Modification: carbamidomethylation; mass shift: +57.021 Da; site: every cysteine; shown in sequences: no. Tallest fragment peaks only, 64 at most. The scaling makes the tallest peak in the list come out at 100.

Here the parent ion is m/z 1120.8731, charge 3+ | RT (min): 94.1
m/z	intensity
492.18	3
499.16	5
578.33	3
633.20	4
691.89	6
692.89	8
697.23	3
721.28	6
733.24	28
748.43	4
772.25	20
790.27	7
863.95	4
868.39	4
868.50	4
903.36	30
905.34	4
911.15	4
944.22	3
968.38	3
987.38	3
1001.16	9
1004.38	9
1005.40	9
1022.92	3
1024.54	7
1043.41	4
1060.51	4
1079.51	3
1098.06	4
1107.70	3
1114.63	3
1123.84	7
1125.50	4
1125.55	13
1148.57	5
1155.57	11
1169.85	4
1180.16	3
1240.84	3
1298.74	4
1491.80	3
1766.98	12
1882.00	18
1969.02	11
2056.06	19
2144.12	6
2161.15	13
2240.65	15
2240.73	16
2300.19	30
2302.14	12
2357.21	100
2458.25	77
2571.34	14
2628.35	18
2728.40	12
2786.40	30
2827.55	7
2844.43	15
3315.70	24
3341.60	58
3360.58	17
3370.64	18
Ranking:
* (-17.03)-QACSSDTGLTGPFSSDPSSITTAQIHLPFNLK, probable, 90%
Molecular formula: C146H226N38O51S
Mass error: -0.2 ppm
Matched intensity: 55%
Bonds covered: 13 of 31
Peak annotations:
492.18	3	none
499.16	5	b5-H2O
578.33	3	none
633.20	4	none
691.89	6	y12^2
692.89	8	none
697.23	3	none
721.28	6	none
733.24	28	b7
748.43	4	y13^2
772.25	20	b8-H2O
790.27	7	b8
863.95	4	none
868.39	4	none
868.50	4	y7
903.36	30	b9
905.34	4	none
911.15	4	none
944.22	3	none
968.38	3	none
987.38	3	b10-NH3
1001.16	9	none
1004.38	9	b10
1005.40	9	none
1022.92	3	none
1024.54	7	none
1043.41	4	b11-H2O
1060.51	4	none
1079.51	3	none
1098.06	4	none
1107.70	3	none
1114.63	3	none
1123.84	7	none
1125.50	4	none
1125.55	13	none
1148.57	5	none
1155.57	11	none
1169.85	4	none
1180.16	3	none
1240.84	3	none
1298.74	4	none
1491.80	3	none
1766.98	12	y16
1882.00	18	y17
1969.02	11	y18
2056.06	19	y19
2144.12	6	none
2161.15	13	none
2240.65	15	none
2240.73	16	none
2300.19	30	y21
2302.14	12	none
2357.21	100	y22
2458.25	77	y23
2571.34	14	y24
2628.35	18	y25
2728.40	12	none
2786.40	30	none
2827.55	7	none
2844.43	15	y27
3315.70	24	none
3341.60	58	none
3360.58	17	parent
3370.64	18	none

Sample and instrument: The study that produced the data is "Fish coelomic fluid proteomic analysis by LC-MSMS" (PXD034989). The peptides result from digestion with trypsin. Note that the instrument was timsTOF Pro.